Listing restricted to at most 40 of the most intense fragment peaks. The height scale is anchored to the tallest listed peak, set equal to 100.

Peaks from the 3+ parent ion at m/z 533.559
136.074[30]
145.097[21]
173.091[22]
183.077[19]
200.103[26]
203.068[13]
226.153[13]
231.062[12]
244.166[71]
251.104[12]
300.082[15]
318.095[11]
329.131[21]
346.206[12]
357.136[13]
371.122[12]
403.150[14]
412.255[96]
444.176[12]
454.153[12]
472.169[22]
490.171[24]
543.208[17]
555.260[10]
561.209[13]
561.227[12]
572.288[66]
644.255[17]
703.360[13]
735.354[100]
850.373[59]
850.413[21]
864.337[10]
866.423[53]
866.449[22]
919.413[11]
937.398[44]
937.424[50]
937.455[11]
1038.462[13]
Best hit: TADDSATSDYC[Carbamidomethyl]PAPK (confident, 99%)
Intensity explained: 71%
Bond coverage: 10 of 14
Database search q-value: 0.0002
Protein match: DNA (cytosine-5)-methyltransferase 3B (DNMT3B, Q9UBC3)
Location: 383-397
Residues whose order the peaks leave open: T1-A2, P12-A13, P14-K15
Fragment assignments: 244.17: y2 +PK; 412.26: y4 +PA; 572.29: y5 +C[Carbamidomethyl]; 735.35: y6 +Y; 850.37: y7 +D; 937.40: y8 +S; 1038.46: y9 +T; 555.26: y10^2 +A; 173.09: b2 +TA; 403.15: b4 +DD; 490.17: b5 +S; 561.21: b6 +A; 864.34: b9 +TSD; 226.15: y2-H2O; 919.41: y8-H2O; 472.17: b5-H2O; 543.21: b6-H2O; 644.26: b7-H2O; 145.10: a2; 203.07: internal DS; 231.06: internal DD; 300.08: internal DDS-H2O; 318.10: internal DDS; 329.13: internal C[Carbamidomethyl]PA; 136.07: Imm-Y

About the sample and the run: The sample was taken from Homo sapiens. Sample conditions: material: induced pluripotent stem cells; strain: 32R1-P32. Protease: trypsin. Which instrument? TripleTOF 5600.